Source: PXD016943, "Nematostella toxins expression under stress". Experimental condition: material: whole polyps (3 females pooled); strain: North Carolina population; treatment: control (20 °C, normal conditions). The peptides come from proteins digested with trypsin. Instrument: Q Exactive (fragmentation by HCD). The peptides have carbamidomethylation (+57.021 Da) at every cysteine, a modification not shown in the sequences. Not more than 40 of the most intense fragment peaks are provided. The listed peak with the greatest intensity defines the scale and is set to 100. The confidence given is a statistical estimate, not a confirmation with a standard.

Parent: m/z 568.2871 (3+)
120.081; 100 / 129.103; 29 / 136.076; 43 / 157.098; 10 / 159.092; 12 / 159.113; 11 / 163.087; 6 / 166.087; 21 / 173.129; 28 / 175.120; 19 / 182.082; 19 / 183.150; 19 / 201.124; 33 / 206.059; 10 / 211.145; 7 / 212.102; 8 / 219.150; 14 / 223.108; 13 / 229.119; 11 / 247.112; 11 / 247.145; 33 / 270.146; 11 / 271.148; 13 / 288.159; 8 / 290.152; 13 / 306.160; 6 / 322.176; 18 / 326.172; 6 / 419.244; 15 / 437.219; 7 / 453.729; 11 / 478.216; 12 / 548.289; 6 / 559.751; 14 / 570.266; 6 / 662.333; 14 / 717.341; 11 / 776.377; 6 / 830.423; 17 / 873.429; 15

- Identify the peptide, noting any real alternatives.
  FGIHDFLPNNEIMR (prob. 0.99)

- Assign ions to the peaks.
  120.081 [immonium F]; 175.120 [y1]; 306.160 [y2]; 419.244 [y3]; 437.219 [y7²⁺]; 548.289 [y4]; 570.266 [b5]; 662.333 [y5]; 717.341 [b6]; 776.377 [y6]; 830.423 [b7]; 873.429 [y7]

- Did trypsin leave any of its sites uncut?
  Missed sites: 0.

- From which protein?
  Partial AB-hydrolase lipase domain-containing protein (NEMVEDRAFT_v1g103440, A7S3Q1), residues 206 to 219 (other genes whose proteins hold it: 1).

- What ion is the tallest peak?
  The peak at m/z 120.081 is immonium F: the immonium ion of phenylalanine.

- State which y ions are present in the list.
  y1, y2, y3, y4, y5, y6 and y7.